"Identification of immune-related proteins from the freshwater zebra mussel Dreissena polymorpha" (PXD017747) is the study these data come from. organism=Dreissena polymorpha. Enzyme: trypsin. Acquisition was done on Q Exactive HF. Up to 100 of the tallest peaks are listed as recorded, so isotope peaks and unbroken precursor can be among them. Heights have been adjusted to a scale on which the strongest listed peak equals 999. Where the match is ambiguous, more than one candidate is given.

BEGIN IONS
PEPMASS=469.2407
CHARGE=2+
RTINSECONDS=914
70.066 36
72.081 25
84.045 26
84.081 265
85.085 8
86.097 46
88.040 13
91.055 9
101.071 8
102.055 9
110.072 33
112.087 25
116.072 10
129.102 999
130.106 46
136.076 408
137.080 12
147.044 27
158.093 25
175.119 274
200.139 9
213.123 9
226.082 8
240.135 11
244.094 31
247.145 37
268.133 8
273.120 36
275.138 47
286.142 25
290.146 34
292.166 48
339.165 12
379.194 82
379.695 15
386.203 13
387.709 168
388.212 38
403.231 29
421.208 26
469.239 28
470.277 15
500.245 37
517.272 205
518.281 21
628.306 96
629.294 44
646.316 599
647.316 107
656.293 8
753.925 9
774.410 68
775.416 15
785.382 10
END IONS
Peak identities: 175.119 y1 +R | 290.146 y2 +D | 403.231 y3 +L | 517.272 y4 +N | 646.316 y5 +E | 774.410 y6 +K | 387.709 y6++ | 292.166 b2 +YK | 421.208 b3 +E | 158.093 y1-NH3 | 273.120 y2-NH3 | 386.203 y3-NH3 | 500.245 y4-NH3 | 628.306 y5-H2O | 629.294 y5-NH3 | 379.194 y6-NH3++ | 275.138 b2-NH3 | 469.239 precursor++ | 226.082 int EN-H2O | 244.094 int EN | 84.045 immonium E-H2O | 84.081 immonium K-NH3 | 86.097 immonium L/I | 88.040 immonium D | 102.055 immonium E | 112.087 immonium R-NH3 | 136.076 immonium Y | 85.085 immonium K-NH3 isotope | 137.080 immonium Y isotope | 379.695 y6-NH3++ isotope | 388.212 y6++ isotope | 647.316 y5 isotope | 775.416 y6 isotope
Candidate sequences: {"YKENLDR": "99%"}
Error: +0.4 ppm
Matched intensity: 68%
Bond coverage: 6 of 6
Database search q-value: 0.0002
Precursor neutral mass: 936.467 Da
Order taken from the database: none